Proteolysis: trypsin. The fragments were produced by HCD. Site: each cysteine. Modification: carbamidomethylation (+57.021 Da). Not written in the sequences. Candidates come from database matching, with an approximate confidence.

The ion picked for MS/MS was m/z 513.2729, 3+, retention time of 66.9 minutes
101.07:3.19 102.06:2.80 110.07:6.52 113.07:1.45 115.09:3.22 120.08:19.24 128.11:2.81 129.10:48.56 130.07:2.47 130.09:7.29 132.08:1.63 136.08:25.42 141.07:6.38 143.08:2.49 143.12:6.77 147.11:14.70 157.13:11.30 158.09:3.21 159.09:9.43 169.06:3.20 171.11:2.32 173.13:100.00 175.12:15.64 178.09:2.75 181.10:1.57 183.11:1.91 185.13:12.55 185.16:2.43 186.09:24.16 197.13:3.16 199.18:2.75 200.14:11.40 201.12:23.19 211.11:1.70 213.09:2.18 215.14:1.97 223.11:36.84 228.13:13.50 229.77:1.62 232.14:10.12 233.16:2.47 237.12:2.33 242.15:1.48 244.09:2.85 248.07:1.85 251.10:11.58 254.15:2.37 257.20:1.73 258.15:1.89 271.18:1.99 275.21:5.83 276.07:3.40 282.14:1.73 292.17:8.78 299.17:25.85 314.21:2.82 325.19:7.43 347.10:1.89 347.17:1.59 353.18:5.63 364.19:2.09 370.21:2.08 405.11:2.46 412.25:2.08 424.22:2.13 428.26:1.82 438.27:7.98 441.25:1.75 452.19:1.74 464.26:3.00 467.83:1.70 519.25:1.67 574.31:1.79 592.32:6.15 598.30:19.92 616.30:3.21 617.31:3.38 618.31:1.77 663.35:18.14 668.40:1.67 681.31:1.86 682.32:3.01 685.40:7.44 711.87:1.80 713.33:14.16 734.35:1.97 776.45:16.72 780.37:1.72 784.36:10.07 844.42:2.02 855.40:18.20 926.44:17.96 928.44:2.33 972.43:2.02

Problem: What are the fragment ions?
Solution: 147.11: y1+ +K; 275.21: y2+ +K; 438.27: y3+ +Y; 598.30: y4+ +C; 713.33: y5+ +N[Deamidated]; 784.36: y6+ +A; 855.40: y7+ +A; 926.44: y8+ +A; 201.12: b2+ +SL; 314.21: b3+ +I; 129.10: y1-H2O+; 130.09: y1-NH3+; 257.20: y2-H2O+; 183.11: b2-H2O+; 173.13: a2+; 347.10: internal AN[Deamidated]C; 370.21: internal ANLA; 136.08: Y immonium

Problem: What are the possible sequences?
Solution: SLIANLAAAN[Deamidated]CYKK
P(correct): 0.99
Other possibilities: nothing close
Probably mixed in: GGAIDRYWPTADGR/3 at m/z 512.25, with 175.12: y1+; 186.09: b3+; 232.14: y2+; 299.17: b4+; 519.25: y5+; 616.30: y6+